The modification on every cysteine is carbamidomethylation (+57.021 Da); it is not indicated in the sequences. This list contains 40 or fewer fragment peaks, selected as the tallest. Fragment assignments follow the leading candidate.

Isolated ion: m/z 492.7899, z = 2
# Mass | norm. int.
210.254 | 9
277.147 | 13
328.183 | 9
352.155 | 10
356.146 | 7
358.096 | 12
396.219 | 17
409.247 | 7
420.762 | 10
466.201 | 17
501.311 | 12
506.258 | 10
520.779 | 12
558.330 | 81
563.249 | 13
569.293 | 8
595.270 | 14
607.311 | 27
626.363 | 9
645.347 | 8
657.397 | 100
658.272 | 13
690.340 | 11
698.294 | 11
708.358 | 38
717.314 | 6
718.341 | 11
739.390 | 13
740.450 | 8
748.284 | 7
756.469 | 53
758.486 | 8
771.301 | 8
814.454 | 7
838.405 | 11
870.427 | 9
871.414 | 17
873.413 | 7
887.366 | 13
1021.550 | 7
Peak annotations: 501.311 (y4); 558.330 (y5); 657.397 (y6); 756.469 (y7); 328.183 (b3)
Leading candidate: EVVVGNIVR
Match confidence: 0.98
Formula: C43H77N13O13
Monoisotopic mass: 983.5764 Da
Matched intensity: 39%
Protein's organism: Periconia digitata
Precursor neutral mass: 983.565 Da
Order not shown by the fragments: E1-V2, N6-R9

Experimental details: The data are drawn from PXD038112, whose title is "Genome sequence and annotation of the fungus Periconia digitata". The sample was sourced from Periconia digitata. Experimental condition: strain: Y3 (CNCM I-4278); material: mycelium. enzyme=trypsin. Mass spectrometer: timsTOF Pro.